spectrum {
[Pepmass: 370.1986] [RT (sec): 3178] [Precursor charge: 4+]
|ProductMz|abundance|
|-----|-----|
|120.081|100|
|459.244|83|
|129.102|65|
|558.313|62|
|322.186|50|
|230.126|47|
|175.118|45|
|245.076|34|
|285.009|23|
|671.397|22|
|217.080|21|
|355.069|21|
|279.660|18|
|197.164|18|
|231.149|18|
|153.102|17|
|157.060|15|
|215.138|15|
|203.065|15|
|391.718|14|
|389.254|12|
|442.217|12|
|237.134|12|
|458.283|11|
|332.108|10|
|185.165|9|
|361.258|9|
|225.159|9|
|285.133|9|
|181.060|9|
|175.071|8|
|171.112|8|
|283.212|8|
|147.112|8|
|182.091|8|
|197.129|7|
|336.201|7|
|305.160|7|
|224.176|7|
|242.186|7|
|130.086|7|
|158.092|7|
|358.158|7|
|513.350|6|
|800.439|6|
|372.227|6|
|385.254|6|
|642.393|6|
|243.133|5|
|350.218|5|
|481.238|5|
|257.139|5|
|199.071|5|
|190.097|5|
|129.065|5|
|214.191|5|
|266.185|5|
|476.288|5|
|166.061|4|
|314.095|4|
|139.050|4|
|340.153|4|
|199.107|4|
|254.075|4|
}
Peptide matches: {"KIFSSDELVHFR": 0.99}
Modified residues: none
Elemental formula: C68H104N18O19
Theoretical neutral mass: 1476.7725 Da
Intensity explained: 70%
Protein match: Midasin (Mdn1, A2ANY6)
Position in protein: 208-219
Organism: Mus musculus
Neutral mass: 1476.765 Da
Residues the ladder does not order: K1-I2, S5-D6
Peak assignments: 120.081 immonium F, 157.060 internal SS-H2O, 158.092 y(1)-NH3, 175.071 internal SS, 175.118 y(1), 203.065 internal SD, 214.191 a(2), 215.138 internal EL-CO, 217.080 internal DE-CO, 224.176 b(2)-H2O, 225.159 b(2)-NH3, 230.126 y(3)²⁺, 237.134 internal VH, 242.186 b(2), 243.133 internal EL, 245.076 internal DE, 257.139 internal HF-CO, 279.660 y(4)²⁺, 285.133 internal HF, 305.160 y(2)-NH3, 314.095 internal SDE-H2O, 322.186 y(2), 332.108 internal SDE, 336.201 y(5)²⁺, 350.218 internal LVH, 358.158 internal DEL, 361.258 a(3), 372.227 b(3)-NH3, 389.254 b(3), 391.718 y(6)-H2O²⁺, 442.217 y(3)-NH3, 459.244 y(3), 476.288 b(4), 558.313 y(4), 671.397 y(5), 800.439 y(6)

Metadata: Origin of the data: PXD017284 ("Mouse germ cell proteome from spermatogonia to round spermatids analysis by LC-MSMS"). Derived from Mus musculus. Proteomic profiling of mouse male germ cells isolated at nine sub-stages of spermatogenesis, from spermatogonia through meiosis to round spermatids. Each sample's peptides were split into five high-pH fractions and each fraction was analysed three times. Sample conditions: material: male germ cells; fraction: fraction 4. The protein sample was treated with trypsin for digestion. Spectra were recorded on Q Exactive HF using HCD fragmentation.